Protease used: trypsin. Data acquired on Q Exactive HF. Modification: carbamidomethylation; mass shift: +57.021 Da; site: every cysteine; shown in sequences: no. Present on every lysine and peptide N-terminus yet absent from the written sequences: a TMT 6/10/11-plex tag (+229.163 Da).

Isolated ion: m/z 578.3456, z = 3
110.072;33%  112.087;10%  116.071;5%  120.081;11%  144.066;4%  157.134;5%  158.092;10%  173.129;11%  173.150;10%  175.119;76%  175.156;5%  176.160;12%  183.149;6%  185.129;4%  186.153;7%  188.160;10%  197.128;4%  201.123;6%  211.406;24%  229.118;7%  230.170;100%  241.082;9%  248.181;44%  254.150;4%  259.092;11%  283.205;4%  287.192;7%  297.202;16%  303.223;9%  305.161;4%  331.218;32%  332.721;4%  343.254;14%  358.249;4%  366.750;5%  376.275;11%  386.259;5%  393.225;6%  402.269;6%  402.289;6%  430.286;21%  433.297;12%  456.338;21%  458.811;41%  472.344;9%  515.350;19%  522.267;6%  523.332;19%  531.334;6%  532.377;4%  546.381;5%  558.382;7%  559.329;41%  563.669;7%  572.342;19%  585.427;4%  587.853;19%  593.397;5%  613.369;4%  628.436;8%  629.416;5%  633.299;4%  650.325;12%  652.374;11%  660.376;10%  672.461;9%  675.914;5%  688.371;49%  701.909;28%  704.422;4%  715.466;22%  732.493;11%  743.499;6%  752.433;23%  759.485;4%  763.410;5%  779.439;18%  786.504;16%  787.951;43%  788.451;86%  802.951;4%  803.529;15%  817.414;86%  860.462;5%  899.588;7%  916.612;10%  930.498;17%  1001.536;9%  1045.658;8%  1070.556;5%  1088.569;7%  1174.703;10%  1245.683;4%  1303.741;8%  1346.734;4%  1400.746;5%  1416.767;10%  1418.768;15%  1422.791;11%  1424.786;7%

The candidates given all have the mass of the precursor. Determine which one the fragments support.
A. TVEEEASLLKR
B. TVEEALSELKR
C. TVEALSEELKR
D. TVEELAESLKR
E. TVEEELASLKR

Answer: E, TVEEELASLKR. Matched b and y ion counts: 17 for A, 14 for B, 11 for C, 17 for D and 23 for E.

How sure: confident, 99%
Peak assignments:
y1: 175.12
y2: 532.38
y4: 732.49
y4(2+): 366.75
y5: 803.53
y5(2+): 402.27
y6: 916.61
y6(2+): 458.81
y7: 1045.66
y7(2+): 523.33
y8: 1174.70
y8(2+): 587.85
y9: 1303.74
y9(2+): 652.37
y10(2+): 701.91
b1: 331.22
b2: 430.29
b3: 559.33
b4: 688.37
b5: 817.41
b6: 930.50
b7: 1001.54
b8: 1088.57
y1-NH3: 158.09
y2-NH3: 515.35
y3-NH3: 628.44
y4-NH3: 715.47
y5-NH3: 786.50
y6-NH3: 899.59
b8-H2O: 1070.56
a1: 303.22
a2: 402.29
a3: 531.33
a4: 660.38
parent-H2O(3+): 572.34
int. LA-CO: 157.13
int. SL-CO: 173.13
int. LA: 185.13
int. SL: 201.12
int. VE: 229.12
int. EE-H2O: 241.08
int. EE: 259.09
int. SLK: 558.38
int. ASLK: 629.42
immonium R-NH3: 112.09
cleaved tag: 230.17